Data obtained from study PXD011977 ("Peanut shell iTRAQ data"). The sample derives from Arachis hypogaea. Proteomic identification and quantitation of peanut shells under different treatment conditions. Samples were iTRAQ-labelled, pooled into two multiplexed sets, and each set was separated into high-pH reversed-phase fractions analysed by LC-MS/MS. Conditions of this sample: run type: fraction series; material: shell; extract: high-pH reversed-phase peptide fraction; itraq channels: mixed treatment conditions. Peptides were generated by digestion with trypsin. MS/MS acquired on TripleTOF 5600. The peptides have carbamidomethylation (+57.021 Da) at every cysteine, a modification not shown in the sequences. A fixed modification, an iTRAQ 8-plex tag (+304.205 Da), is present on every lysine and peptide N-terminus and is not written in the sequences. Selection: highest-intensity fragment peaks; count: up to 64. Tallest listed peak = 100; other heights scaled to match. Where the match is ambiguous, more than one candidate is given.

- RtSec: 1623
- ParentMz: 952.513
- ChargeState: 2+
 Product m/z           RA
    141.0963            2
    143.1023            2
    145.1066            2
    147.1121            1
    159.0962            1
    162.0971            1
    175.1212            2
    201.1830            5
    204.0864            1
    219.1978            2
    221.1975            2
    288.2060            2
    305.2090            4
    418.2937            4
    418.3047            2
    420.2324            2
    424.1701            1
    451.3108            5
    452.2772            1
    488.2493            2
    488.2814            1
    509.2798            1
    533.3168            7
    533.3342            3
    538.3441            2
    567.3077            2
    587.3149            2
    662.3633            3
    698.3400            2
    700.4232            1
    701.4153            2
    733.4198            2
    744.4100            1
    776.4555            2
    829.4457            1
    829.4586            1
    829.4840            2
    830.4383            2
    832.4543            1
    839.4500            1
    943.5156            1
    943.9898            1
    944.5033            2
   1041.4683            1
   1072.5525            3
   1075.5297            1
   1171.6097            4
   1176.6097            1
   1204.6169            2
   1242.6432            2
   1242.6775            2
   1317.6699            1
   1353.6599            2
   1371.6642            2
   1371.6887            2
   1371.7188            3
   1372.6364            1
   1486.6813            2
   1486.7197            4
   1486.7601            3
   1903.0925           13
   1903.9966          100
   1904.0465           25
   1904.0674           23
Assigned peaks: 175.1212 is y1 +R | 488.2493 is y4 +ANQ | 587.3149 is y5 +V | 700.4232 is y6 +I | 829.4586 is y7 +E | 1072.5525 is y9 +QD | 1171.6097 is y10 +V | 1242.6432 is y11 +A | 1371.6887 is y12 +E | 1486.7197 is y13 +D | 418.2937 is b1 +L | 533.3168 is b2 +D | 662.3633 is b3 +E | 1204.6169 is b8 | 1317.6699 is b9 +I | 1353.6599 is y12-H2O | 1176.6097 is a8 | 943.5156 is parent-H2O++ | 943.9898 is parent-NH3++ | 1903.9966 is parent
What it could be:
1) LDEAVQDEIVANQR: 0.99
Chemical formula: C73[13C]7H134N23[15N]O29
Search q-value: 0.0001
Organism: Arachis hypogaea
Observed mass: 1903.011 Da
Residues the ladder does not order: Q6-D7, A11-Q13